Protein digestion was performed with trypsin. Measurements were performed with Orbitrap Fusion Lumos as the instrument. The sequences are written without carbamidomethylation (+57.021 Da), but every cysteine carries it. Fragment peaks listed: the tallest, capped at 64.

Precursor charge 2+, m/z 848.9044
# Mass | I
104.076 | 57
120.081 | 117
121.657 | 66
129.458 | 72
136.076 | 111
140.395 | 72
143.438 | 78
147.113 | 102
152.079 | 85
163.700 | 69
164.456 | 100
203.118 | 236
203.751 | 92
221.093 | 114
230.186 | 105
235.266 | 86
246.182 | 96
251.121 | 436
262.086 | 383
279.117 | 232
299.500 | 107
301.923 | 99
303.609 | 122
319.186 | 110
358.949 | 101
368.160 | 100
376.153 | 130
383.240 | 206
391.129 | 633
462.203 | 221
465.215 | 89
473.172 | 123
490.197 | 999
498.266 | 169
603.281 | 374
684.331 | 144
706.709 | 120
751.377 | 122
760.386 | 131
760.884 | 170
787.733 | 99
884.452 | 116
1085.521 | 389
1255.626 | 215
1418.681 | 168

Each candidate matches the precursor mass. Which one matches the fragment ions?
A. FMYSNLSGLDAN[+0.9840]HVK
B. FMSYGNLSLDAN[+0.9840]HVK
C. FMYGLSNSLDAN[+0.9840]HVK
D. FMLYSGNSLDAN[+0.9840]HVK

C. The b and y ions that match come to 8 for A, 8 for B, 10 for C and 8 for D.

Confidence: 99%
Fragment annotation: a2+ 251.121, y10+ 1085.521, b2+ 279.117, y12+ 1255.626, y3+ 383.240, y4+ 498.266, y13+ 1418.681, y6+ 684.331, Imm-F 120.081, y8+ 884.452, Imm-Y 136.076, y1+ 147.113, y2+ 246.182, internal MYGL 465.215